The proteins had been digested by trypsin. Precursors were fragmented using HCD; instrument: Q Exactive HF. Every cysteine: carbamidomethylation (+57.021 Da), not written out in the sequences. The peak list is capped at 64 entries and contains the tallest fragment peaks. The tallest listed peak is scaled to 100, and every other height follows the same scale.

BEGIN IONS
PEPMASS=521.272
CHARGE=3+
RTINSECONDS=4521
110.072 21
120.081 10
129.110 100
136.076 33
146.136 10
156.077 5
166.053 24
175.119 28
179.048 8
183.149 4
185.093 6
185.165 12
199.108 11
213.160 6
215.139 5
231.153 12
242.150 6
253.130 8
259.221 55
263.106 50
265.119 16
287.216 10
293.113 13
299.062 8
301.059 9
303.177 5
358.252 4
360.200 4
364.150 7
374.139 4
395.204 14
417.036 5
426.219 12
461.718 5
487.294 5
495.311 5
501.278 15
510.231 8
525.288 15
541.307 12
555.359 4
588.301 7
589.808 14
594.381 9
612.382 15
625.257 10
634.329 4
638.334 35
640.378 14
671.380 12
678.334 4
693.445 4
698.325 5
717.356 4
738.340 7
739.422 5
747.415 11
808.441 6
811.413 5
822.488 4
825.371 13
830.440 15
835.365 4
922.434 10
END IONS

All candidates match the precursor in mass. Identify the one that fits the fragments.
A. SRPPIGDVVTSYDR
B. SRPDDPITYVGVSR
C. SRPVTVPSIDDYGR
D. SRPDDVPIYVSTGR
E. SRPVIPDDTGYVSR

C, SRPVTVPSIDDYGR. b and y ions that find a matching peak: 1 for A, 1 for B, 10 for C, 1 for D and 1 for E.

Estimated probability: 0.99
Fragment ions: 136.076 imm. Y, 175.119 y1+, 395.204 y3+, 461.718 y8++, 510.231 y4+, 541.307 b5+, 612.382 a6+, 625.257 y5+, 640.378 b6+, 738.340 y6+, 825.371 y7+, 922.434 y8+